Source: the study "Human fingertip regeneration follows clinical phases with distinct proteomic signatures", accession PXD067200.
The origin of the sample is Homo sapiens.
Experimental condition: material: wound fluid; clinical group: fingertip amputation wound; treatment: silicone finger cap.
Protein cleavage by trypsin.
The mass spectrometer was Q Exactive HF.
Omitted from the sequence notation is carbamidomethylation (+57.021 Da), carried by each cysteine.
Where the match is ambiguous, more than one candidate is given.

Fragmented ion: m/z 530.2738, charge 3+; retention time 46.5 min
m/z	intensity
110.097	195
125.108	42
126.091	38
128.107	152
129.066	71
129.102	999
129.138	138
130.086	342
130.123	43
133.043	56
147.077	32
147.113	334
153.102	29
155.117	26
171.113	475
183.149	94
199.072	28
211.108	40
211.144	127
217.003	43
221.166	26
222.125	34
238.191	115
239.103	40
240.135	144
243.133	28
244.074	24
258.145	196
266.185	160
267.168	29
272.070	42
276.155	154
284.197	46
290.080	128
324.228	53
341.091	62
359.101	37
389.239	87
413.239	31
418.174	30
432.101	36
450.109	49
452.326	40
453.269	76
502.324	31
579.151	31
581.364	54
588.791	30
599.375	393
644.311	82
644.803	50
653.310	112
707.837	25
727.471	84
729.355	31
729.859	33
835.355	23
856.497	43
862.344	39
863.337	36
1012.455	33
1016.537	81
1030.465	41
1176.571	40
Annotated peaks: 147.11 = y1 +K; 276.16 = y2 +E; 389.24 = y3 +L; 502.32 = y4 +L; 599.38 = y5 +P; 727.47 = y6 +K; 1016.54 = y8 +CE; 1176.57 = y9 +C; 588.79 = y9^2; 653.31 = y10^2 +E; 284.20 = b2 +(ac)-LK; 413.24 = b3 +E; 862.34 = b6 +CCE; 129.10 = y1-H2O; 130.09 = y1-NH3; 258.15 = y2-H2O; 581.36 = y5-H2O; 644.31 = y10-H2O^2; 644.80 = y10-NH3^2; 266.19 = b2-H2O; 267.17 = b2-NH3; 128.11 = a1; 183.15 = int(PL-CO); 211.14 = int(PL); 243.13 = int(LE); 272.07 = int(EC-H2O); 290.08 = int(EC); 324.23 = int(PLL); 418.17 = int(KEC); 432.10 = int(ECC-H2O); 450.11 = int(ECC); 452.33 = int(KPLL); 453.27 = int(PLLE); 579.15 = int(ECCE); 133.04 = Imm-C(cam)
Candidate peptides:
1. (ac)-LKECCEKPLLEK (confidence 85%)
2. LK(ac)ECCEKPLLEK (confidence 5%)
Formula: C68H117N17O22S2 | Calculated mass: 1587.8001 Da | Precursor mass error: -0.3 ppm | Share of listed intensity explained: 69% | Cleavages seen: 9 of 11 | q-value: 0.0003 | Species: Homo sapiens | Neutral mass: 1587.800 Da | Order not shown by the fragments: L1-K2, C5-E6